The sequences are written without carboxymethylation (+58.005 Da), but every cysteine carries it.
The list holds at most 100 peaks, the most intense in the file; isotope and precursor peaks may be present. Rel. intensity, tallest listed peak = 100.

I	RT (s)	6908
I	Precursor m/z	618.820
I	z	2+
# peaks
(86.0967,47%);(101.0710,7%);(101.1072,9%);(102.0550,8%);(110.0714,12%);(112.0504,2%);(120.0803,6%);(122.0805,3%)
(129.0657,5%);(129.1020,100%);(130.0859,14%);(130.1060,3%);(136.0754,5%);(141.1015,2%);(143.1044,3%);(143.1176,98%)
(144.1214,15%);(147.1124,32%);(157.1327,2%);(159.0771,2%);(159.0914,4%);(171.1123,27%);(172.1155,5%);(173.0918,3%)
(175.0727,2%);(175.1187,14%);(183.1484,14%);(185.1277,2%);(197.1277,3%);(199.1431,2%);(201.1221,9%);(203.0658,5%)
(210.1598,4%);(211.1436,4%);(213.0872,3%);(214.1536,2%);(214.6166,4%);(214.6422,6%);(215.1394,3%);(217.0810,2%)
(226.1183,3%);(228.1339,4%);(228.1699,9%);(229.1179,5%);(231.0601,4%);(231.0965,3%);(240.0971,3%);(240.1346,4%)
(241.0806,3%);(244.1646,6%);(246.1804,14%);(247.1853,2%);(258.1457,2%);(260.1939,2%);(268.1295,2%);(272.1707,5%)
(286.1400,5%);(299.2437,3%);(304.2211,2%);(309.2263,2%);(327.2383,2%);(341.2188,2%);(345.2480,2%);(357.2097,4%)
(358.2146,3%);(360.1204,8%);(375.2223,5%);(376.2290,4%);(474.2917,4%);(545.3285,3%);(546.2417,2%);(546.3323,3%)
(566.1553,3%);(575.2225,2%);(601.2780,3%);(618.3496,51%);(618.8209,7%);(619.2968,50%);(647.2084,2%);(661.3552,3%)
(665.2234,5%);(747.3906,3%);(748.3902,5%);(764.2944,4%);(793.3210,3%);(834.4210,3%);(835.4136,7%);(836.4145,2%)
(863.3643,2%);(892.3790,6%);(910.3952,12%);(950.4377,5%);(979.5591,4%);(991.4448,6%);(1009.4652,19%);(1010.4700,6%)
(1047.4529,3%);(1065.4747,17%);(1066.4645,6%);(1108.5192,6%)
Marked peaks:
101.1072,a1
129.1020,y1-H2O
130.0859,y1-NH3
130.1060,y1-H2O M+1
147.1124,y1
210.1598,b2-H2O
211.1436,b2-NH3
228.1699,b2
246.1804,y2
247.1853,y2 M+1
299.2437,a3
309.2263,b3-H2O
327.2383,b3
345.2480,y3
618.8209,precursor^2+
793.3210,b7
892.3790,b8
910.3952,y8
991.4448,b9
1009.4652,y9
1010.4700,y9 M+1
Putative peptide: KVVGCSCVVVK
Match probability: 99%
PTMs: only the fixed ones
Elemental formula: C52H93N13O17S2
Calculated mass: 1235.6254 Da
Organism: Mus musculus
Order not shown by the fragments: K1-V2, G4-C7

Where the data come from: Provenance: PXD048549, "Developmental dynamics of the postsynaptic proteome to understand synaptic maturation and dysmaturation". Species in the dataset: Callithrix jacchus and Mus musculus. Postsynaptic density purified by differential and sucrose gradient centrifugation; reduction, carboxymethylation, desalting, trypsin digestion; nano-LC C18 250 min gradient on Q Exactive HF-X, positive mode, top-10 data-dependent acquisition, label-free quantification. Conditions of this sample: health: normal; time: adult; extract: postsynaptic density fraction. Cleavage enzyme: trypsin. The mass spectrometer used was Q Exactive HF-X, with HCD as the fragmentation method.